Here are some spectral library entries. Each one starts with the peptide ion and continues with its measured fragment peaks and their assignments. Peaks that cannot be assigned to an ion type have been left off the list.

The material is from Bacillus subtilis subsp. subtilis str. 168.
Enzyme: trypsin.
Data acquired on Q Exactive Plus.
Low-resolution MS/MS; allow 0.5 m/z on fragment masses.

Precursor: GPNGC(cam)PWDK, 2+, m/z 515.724
1) 252.12(10) [b(3)-17]
2) 262.08(16) [y(2)]
3) 326.17(6) [b(4)]
4) 468.30(10) [b(5)-18]
5) 469.18(45) [b(5)-17]
6) 486.17(14) [b(5)]
7) 487.40(41) [y(8)^2+]
8) 545.28(100) [y(4)]
9) 546.47(24) [y(4) isotope]
10) 705.40(23) [y(5)]
11) 706.45(9) [y(5) isotope]
12) 752.30(13) [b(7)-17]
13) 753.23(6) [b(7)-17 isotope]
14) 762.35(70) [y(6)]
15) 763.42(22) [y(6) isotope]
16) 769.44(6) [b(7)]
17) 859.40(12) [y(7)-17]
18) 866.49(7) [b(8)-18]
19) 867.46(9) [b(8)-17]
20) 876.51(39) [y(7)]
21) 877.38(17) [y(7) isotope]
22) 884.23(13) [b(8)]
Confidence in the match: 0.99

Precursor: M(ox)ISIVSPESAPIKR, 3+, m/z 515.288
1) 233.08(10) [a(2)]
2) 257.23(2) [y(4)^2+]
3) 261.05(6) [b(2)]
4) 348.20(3) [b(3)]
5) 449.43(12) [y(8)^2+]
6) 542.50(22) [y(10)^2+]
7) 584.55(2) [y(5)]
8) 599.07(16) [y(11)^2+]
9) 633.63(5) [y(12)-18^2+]
10) 642.57(100) [y(12)^2+]
11) 671.47(6) [y(6)]
12) 699.06(5) [y(13)^2+]
13) 800.63(1) [y(7)]
14) 897.65(4) [y(8)]
15) 984.68(3) [y(9)]
Confidence in the match: 0.99